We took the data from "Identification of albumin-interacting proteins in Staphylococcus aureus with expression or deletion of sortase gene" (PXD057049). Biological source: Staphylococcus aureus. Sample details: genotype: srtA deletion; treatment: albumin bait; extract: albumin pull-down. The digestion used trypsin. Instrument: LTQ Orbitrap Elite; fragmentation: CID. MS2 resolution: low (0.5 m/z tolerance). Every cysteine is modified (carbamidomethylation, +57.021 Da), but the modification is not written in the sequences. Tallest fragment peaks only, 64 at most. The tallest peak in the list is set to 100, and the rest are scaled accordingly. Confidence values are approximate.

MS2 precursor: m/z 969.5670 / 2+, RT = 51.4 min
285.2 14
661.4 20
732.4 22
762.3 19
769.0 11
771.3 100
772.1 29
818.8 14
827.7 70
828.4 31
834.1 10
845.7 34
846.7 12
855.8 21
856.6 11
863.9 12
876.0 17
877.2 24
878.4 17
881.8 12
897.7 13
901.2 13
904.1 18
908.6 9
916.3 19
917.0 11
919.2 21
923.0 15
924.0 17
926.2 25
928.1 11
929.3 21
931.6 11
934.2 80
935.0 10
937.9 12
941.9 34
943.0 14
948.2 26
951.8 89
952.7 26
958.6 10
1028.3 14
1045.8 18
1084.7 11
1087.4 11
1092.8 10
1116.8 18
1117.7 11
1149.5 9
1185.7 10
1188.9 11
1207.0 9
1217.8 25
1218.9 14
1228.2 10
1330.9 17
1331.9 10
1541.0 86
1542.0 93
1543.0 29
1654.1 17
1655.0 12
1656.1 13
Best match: NAVLPILTASLLASDKPSK, probability 0.99
Formula: C87H152N22O27
Calculated monoisotopic mass: 1937.1197 Da
Precursor error: -0.1 ppm
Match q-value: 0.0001
Protein's organism: Staphylococcus aureus
Measured neutral mass: 1937.119 Da
Residues the ladder does not order: N1-A2, P5-I6, S14-K19
Ions assigned: 661.4 [y6]; 732.4 [y7]; 845.7 [y8]; 958.6 [y9]; 1045.8 [y10]; 1116.8 [y11]; 1217.8 [y12]; 1330.9 [y13]; 1541.0 [y15]; 771.3 [y15++]; 1654.1 [y16]; 827.7 [y16++]; 877.2 [y17++]; 285.2 [b3]; 1207.0 [b12]; 1188.9 [b12-H2O]; 846.7 [y8 isotope]; 1117.7 [y11 isotope]; 1218.9 [y12 isotope]; 1331.9 [y13 isotope]; 1542.0 [y15 isotope]; 1655.0 [y16 isotope]